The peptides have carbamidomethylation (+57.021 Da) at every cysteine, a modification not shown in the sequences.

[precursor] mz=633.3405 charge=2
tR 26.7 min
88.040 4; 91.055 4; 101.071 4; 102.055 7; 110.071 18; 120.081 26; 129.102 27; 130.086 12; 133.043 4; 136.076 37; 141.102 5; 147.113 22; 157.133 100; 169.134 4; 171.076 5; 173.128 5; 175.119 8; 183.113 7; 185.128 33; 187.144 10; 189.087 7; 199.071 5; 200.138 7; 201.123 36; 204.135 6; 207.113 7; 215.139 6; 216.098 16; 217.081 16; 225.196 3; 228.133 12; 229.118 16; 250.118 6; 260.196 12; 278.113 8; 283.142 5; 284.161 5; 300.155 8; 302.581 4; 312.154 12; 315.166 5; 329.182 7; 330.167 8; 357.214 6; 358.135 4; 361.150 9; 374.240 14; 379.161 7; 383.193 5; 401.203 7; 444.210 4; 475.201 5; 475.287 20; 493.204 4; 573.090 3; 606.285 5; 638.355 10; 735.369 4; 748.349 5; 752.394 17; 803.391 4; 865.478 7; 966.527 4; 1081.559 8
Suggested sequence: ALDTLNYTNIK, firm
Modifications: none; From protein: Polyadenylate-binding protein (PF3D7_1224300, Q8I5H4); Residues: 73-83; Organism: Plasmodium falciparum; Stretches of unproven order: A1-L2
Fragment matches: [(157.13, "a2"), (136.08, "immonium Y"), (201.12, "int. LD-CO"), (185.13, "b2"), (129.10, "y1-H2O"), (147.11, "y1"), (475.29, "y4"), (752.39, "y6"), (229.12, "int. LD"), (217.08, "int. DT"), (216.10, "int. TN"), (374.24, "y3"), (130.09, "y1-NH3"), (228.13, "int. LN"), (312.15, "int. LDT-H2O"), (260.20, "y2"), (638.36, "y5"), (187.14, "int. TL-CO"), (361.15, "int. NYT-H2O"), (300.16, "b3"), (278.11, "int. NY"), (330.17, "int. LDT"), (1081.56, "y9"), (189.09, "int. DT-CO"), (379.16, "int. NYT"), (329.18, "int. TLN"), (401.20, "b4"), (865.48, "y7"), (200.14, "int. LN-CO"), (250.12, "int. NY-CO"), (215.14, "int. TL"), (357.21, "y3-NH3"), (383.19, "b4-H2O"), (199.07, "int. DT-H2O"), (966.53, "y8"), (88.04, "immonium D"), (444.21, "int. DTLN"), (493.20, "int. NYTN"), (735.37, "y6-NH3")]

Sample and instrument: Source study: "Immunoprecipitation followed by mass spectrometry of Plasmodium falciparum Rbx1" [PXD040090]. Taxonomy: Plasmodium falciparum 3D7. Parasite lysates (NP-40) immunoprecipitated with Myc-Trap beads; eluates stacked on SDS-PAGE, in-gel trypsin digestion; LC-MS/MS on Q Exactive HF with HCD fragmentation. Recorded for this sample: genotype: episomal PfRbx1-myc expression; treatment: Myc-Trap immunoprecipitation; extract: anti-Myc immunoprecipitate eluate. The proteins underwent trypsin digestion. The instrument in this experiment was Q Exactive HF; ions were fragmented by HCD.